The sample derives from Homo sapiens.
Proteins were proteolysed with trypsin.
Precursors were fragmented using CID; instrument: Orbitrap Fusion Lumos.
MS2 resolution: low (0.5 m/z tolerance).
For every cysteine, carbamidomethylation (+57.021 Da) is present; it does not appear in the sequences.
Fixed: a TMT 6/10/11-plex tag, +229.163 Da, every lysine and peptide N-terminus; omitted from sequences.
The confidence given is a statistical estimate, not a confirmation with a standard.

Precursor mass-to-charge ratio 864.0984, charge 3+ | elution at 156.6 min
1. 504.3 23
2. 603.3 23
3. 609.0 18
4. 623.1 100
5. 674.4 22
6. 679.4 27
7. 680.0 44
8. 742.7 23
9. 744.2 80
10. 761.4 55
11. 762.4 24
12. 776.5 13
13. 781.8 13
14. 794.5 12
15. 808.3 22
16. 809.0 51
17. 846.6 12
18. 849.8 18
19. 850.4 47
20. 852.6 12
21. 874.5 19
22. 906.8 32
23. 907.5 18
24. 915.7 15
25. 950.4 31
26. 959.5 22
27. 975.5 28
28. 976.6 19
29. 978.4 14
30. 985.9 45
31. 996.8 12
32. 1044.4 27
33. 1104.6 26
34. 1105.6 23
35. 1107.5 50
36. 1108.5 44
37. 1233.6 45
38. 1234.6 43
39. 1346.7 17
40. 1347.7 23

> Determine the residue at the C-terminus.
R = arginine.

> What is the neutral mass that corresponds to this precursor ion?
2589.273 Da, which is the difference m/z − 1.00728 multiplied by 3.

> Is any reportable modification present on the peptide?
Negative.

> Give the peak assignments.
504.3: y4; 603.3: y5; 674.4: y6; 761.4: y7; 874.5: y8; 975.5: y9; 1104.6: y10; 1233.6: y11; 1346.7: y12; 742.7: y13(2+); 776.5: b5; 907.5: b6; 978.4: b7; 1107.5: b8; 623.1: b9(2+); 679.4: b10(2+); 744.2: b11(2+); 808.3: b12(2+); 915.7: b14(2+); 1044.4: b17(2+); 762.4: y7 isotope; 976.6: y9 isotope; 1105.6: y10 isotope; 1108.5: b8 isotope; 1234.6: y11 isotope

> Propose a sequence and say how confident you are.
{"NSTPFMAEHLEETLSAVTNNR": 0.99}

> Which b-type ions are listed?
b5, b6, b7, b8, b9, b10, b11, b12, b14 and b17.

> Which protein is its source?
Eukaryotic translation initiation factor 4E transporter (EIF4ENIF1, Q9NRA8), residues 453 to 473.

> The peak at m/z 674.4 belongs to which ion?
It is y6 at m/z 674.4: the last 6 residues (AVTNNR), charge 1+.